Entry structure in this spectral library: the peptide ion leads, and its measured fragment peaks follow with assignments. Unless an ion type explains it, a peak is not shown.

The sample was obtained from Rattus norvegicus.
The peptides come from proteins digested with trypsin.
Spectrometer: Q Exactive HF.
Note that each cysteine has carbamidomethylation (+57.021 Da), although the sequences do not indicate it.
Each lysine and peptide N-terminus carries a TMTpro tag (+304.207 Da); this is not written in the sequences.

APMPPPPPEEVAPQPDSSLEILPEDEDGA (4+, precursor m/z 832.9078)
147.076 7 y2
173.056 3 DG internal
198.124 2 PQ-CO internal
199.108 5 PE-CO internal
213.087 4 PD internal
217.082 1 ED-CO internal
226.119 11 PQ internal
227.066 2 ED-H2O internal
227.103 7 PE internal
243.134 2 LE internal
244.093 2 y3-H2O
245.077 3 ED internal
262.103 3 y3
282.109 2 PDS-H2O internal
300.119 4 PDS internal
305.214 2 tag ion
342.130 12 PED internal
348.257 3 a1
360.104 2 DED internal
376.251 19 b1
387.150 2 PDSS internal
421.208 2 PPPE internal
438.198 3 PQPD internal
453.198 4 PPEE internal
455.213 2 PEEV internal
471.172 9 PEDE internal
473.304 3 b2
500.235 2 PDSSL internal
506.173 1 y5
550.251 5 PPPEE internal
552.266 4 PPEEV internal
576.350 9 a3
586.199 16 PEDED internal
604.345 100 b3
615.314 3 PPPPPE internal
623.304 5 PPEEVA internal
629.278 10 PDSSLE internal
643.221 3 PEDEDG internal
647.305 3 PPPPEE internal
649.320 4 PPPEEV internal
701.397 27 b4
714.258 8 y7-H2O
732.269 29 y7
770.455 6 a5
798.450 13 b5
845.353 7 y8
867.509 4 a6
895.503 4 b6
1218.653 2 b9
1347.694 7 b10
1446.766 3 b11
1517.801 4 b12
How sure: 99%

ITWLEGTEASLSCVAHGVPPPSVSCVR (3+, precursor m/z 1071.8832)
110.071 9 Imm-H
175.119 2 y1
195.088 3 HG internal
266.125 2 AHG internal
294.156 3 HGV internal
305.214 2 tag ion
365.193 2 VAHG internal
390.304 2 a1
418.298 7 b1
519.346 4 b2
521.250 2 y4
677.431 1 a3
705.426 5 b3
804.402 4 y7
818.509 9 b4
884.429 2 y8-NH3
901.455 10 y8
947.553 9 b5
980.497 1 y9-H2O
981.482 7 y9-NH3
998.508 100 y9
1004.577 3 b6
1087.611 4 b7-H2O
1097.578 7 y10
1105.622 5 b7
1154.598 24 y11
1216.653 7 b8-H2O
1234.660 4 b8
1287.689 1 b9-H2O
1291.658 12 y12
1305.702 8 b9
1362.696 8 y13
1374.723 6 b10-H2O
1392.734 6 b10
1461.766 2 y14
1487.810 5 b11-H2O
1505.820 2 b11
1574.837 1 b12-H2O
1592.854 4 b12
1621.792 2 y15
1708.825 3 y16
1752.875 1 b13
1851.951 1 b14
1908.945 2 y18
1922.986 5 b15
2032.050 4 a16
2060.044 7 b16
2089.070 2 a17
2099.055 2 b17-H2O
2117.065 27 b17
2188.140 9 a18
2198.123 1 b18-H2O
2216.134 19 b18
2695.291 1 y25
2796.342 2 y26
3213.630 21 precursor
How sure: 99%